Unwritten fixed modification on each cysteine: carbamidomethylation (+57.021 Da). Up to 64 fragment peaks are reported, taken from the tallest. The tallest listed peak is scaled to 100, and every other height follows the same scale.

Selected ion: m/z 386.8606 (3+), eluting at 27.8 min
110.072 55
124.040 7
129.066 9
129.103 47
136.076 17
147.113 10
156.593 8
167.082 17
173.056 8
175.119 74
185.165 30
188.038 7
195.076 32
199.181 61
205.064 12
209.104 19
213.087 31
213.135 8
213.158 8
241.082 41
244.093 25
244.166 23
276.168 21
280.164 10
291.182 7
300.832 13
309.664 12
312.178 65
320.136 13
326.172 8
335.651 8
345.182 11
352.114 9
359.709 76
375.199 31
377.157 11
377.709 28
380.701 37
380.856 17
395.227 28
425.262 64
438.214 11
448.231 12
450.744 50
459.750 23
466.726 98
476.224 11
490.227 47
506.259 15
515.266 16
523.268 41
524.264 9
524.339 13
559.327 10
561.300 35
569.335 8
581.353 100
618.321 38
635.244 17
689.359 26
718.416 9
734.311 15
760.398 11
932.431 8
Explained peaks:
mz,ion
175.119,y1 +R
312.178,y2 +H
156.593,y2^2+
425.262,y3 +L
213.135,y3^2+
581.353,y5 +GV
291.182,y5^2+
718.416,y6 +H
359.709,y6^2+
395.227,y7^2+ +A
459.750,y8^2+ +E
241.082,b2 +[Gln->pyro-Glu]-QE
635.244,b6
734.311,b7 +V
450.744,y8-H2O^2+
515.266,y9-H2O^2+
352.114,b3-H2O
213.087,a2
380.856,prec-H2O^3+
185.165,internal-VL-CO
209.104,internal-AH
213.158,internal-VL
110.072,immonium H
Best match: [Gln->pyro-Glu]-QEEAHGVLHR (near certain)
Formula: C49H75N17O16 | Theoretical neutral mass: 1157.5578 Da | Precursor error: +1.9 ppm | Explained intensity: 47% | Species: Homo sapiens

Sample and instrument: Biological source: Homo sapiens. Fragmentation used: HCD.